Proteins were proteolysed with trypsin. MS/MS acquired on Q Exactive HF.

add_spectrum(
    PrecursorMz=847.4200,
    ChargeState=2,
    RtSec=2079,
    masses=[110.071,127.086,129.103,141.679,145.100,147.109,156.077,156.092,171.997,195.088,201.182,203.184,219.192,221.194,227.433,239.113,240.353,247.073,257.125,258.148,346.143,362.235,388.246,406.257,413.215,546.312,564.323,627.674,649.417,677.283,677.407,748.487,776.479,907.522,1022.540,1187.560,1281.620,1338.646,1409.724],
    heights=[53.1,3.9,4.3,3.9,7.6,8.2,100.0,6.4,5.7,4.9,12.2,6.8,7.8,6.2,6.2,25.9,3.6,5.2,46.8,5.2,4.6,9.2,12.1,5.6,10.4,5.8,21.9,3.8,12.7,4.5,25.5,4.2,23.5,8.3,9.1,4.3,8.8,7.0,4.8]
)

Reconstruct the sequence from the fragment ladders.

At charge 2+, a precursor m/z of 847.4200 gives a neutral mass of 1692.825 Da.

We read the y series from the C-terminus, starting from water plus a proton (19.018):
y1 156.077: +137.059 = H
y2 257.125: +101.048 = T
y 413.215: +156.090 = a gap that could be R, or G + V
MH+ - last y ion: 1280.62 = unidentified residues

b series | from N-terminus | start H+ (1.007):
b1 406.257: +405.250 = T with the terminal +304.21
b3 564.323: +158.066 = a gap that could be A + S, or G + T
b4 677.407: +113.084 = L/I
b5 776.479: +99.072 = V
b6 907.522: +131.043 = M
b7 1022.540: +115.018 = D
b 1281.620: +259.080 = a gap that could be C(+57.02) + V, or M + Q
b 1338.646: +57.026 = G
Remaining mass between the last b ion and MH+ - H2O: 337.18 = unidentified residues

Joining the ladders at b 1338.646 and y 257.125: 99.07 = V

These singly charged ions give only part of the sequence: (itraq8)-T[gap 158.066]LVMD[gap 259.080]GVTH. Leu and Ile weigh the same, so both are written L.

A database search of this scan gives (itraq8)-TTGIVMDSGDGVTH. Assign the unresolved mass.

- TG: calculated 158.069, observed 158.066
- SGD: calculated 259.080, observed 259.080
Calculated mass 1692.830 Da; observed 1692.825 Da.

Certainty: confident
Identified fragments: 110.071: H immonium | 156.077: y1 | 239.113: y2-H2O | 247.073: MD internal | 257.125: y2 | 346.143: VMD internal | 406.257: b1 | 413.215: y4 | 546.312: b3-H2O | 564.323: b3 | 649.417: a4 | 677.407: b4 | 748.487: a5 | 776.479: b5 | 907.522: b6 | 1022.540: b7 | 1187.560: y12 | 1281.620: b10 | 1338.646: b11